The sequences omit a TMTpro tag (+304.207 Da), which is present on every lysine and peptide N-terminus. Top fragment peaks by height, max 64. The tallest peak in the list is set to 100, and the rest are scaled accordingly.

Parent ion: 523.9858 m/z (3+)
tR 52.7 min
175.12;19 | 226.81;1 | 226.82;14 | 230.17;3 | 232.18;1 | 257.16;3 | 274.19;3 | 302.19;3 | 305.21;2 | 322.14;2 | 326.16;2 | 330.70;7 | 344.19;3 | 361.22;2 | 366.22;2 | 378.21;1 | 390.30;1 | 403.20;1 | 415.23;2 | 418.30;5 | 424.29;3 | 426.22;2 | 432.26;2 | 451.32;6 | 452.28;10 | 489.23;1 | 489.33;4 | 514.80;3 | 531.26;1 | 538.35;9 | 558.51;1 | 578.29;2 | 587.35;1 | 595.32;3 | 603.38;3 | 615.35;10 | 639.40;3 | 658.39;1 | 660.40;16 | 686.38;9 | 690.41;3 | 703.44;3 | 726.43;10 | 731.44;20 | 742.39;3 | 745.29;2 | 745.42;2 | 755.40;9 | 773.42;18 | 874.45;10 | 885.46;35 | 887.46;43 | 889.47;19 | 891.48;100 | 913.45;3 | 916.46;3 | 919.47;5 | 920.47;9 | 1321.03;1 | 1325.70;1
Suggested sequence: IANGAISTSK
Posterior probability: 99%
Modifications: only the fixed ones
Monoisotopic mass: 1568.9383 Da
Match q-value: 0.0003
From protein: Cell wall surface anchor family protein (Bd2872, Q6MJA9)
Protein positions: 332-341
Precursor neutral mass: 1568.936 Da
Stretches of unproven order: none
Peak annotations:
451.32 → y1
538.35 → y2
639.40 → y3
726.43 → y4
418.30 → b1
489.33 → b2
603.38 → b3
660.40 → b4
731.44 → b5
390.30 → a1
703.44 → a5
305.21 → cleaved tag

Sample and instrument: Taxonomy: Bdellovibrio bacteriovorus HD100. Sample details: strain: HD100 and K-12 MG1655; material: cell pellet; genotype: wild type; medium: Ca/HEPES buffer. For digestion, trypsin was used. The mass spectrometer used for acquisition was Orbitrap Fusion Lumos.